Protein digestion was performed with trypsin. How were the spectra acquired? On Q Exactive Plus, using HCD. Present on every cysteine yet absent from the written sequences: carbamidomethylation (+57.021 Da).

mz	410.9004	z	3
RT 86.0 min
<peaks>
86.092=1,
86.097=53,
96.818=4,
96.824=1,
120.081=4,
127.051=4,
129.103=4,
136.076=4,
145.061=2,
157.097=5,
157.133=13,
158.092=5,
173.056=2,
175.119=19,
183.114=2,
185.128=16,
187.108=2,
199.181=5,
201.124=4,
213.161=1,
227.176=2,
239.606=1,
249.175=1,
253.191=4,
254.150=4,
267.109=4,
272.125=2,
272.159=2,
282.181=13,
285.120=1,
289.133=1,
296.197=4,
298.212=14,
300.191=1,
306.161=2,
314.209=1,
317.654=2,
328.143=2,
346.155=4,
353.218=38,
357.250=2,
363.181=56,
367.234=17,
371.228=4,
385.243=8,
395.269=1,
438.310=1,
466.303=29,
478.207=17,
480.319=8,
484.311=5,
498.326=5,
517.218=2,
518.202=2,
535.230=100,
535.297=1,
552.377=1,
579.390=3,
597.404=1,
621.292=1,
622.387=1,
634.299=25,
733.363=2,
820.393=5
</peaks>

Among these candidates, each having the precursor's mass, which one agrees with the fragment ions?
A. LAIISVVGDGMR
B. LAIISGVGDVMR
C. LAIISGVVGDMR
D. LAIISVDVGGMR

Answer: A
Match counts for b and y ions: 14 for A, 7 for B, 9 for C and 11 for D.

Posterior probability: 99%
Annotated peaks: imm L/I = 86.097, int(VG-CO) = 129.103, int(GD-CO) = 145.061, int(VG) = 157.097, a2 = 157.133, y1-NH3 = 158.092, int(GD) = 173.056, y1 = 175.119, int(IS-H2O) = 183.114, b2 = 185.128, int(SV) = 187.108, int(II-CO) = 199.181, int(IS) = 201.124, int(II) = 227.176, y4++ = 239.606, int(VGD) = 272.125, int(ISV-H2O) = 282.181, y2-NH3 = 289.133, int(IIS-H2O) = 296.197, b3 = 298.212, int(ISV) = 300.191, y2 = 306.161, int(IIS) = 314.209, y6++ = 317.654, y3-NH3 = 346.155, y3 = 363.181, int(AIIS) = 385.243, y4 = 478.207, b5-H2O = 480.319, b5 = 498.326, y5-H2O = 517.218, y5-NH3 = 518.202, y5 = 535.230, b6-H2O = 579.390, b6 = 597.404, y6 = 634.299, y7 = 733.363, y8 = 820.393